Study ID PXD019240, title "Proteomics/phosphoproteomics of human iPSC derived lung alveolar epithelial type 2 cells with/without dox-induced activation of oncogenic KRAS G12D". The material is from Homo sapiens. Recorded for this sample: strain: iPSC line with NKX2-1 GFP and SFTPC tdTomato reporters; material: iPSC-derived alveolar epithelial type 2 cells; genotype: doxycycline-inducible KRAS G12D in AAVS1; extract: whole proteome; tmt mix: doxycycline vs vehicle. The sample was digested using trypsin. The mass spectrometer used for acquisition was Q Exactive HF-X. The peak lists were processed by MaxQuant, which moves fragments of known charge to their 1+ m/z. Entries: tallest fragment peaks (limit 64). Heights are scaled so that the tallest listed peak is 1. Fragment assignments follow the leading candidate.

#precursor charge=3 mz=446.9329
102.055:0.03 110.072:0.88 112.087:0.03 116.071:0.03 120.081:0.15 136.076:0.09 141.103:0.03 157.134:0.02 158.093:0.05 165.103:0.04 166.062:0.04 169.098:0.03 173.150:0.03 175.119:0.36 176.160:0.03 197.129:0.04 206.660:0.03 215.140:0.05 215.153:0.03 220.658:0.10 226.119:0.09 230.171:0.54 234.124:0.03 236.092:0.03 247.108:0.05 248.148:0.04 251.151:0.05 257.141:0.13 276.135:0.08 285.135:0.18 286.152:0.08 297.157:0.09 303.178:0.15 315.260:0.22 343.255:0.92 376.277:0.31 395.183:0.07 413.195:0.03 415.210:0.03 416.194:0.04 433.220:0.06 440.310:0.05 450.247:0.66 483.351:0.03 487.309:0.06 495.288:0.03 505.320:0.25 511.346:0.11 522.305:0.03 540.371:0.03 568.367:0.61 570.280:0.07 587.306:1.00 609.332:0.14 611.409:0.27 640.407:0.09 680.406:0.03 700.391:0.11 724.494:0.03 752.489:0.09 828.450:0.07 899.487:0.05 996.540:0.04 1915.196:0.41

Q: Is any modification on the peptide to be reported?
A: Yes, it bears a TMT 6/10/11-plex tag on the N-terminus.

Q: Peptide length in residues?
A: 10 amino acid residues.

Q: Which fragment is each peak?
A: {"175.12": "y1+ +R", "303.18": "y2+ +Q", "450.25": "y3+ +F", "587.31": "y4+ +H", "700.39": "y5+ +I", "828.45": "y7+ +GA", "899.49": "y8+ +A", "996.54": "y9+ +P", "343.26": "b1+ +(+229.16)-L", "440.31": "b2+ +P", "511.35": "b3+ +A", "568.37": "b4+ +G", "752.49": "b6+ +AI", "158.09": "y1-NH3+", "286.15": "y2-NH3+", "433.22": "y3-NH3+", "570.28": "y4-NH3+", "315.26": "a1+", "483.35": "a3+", "540.37": "a4+", "724.49": "a6+", "141.10": "internal PA-CO", "169.10": "internal PA", "226.12": "internal PAG", "251.15": "internal IH", "257.14": "internal HF-CO", "276.14": "internal FQ", "285.14": "internal HF", "297.16": "internal PAGA", "413.20": "internal HFQ", "110.07": "immonium H", "112.09": "immonium R-NH3", "120.08": "immonium F", "230.17": "whole tag"}

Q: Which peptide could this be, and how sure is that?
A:
#1 (+229.16)-LPAGAIHFQR - 99%

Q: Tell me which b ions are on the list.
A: b1, b2, b3, b4 and b6.

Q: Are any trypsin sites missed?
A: Missed cleavages: none.

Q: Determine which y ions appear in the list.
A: y1, y2, y3, y4, y5, y7, y8 and y9.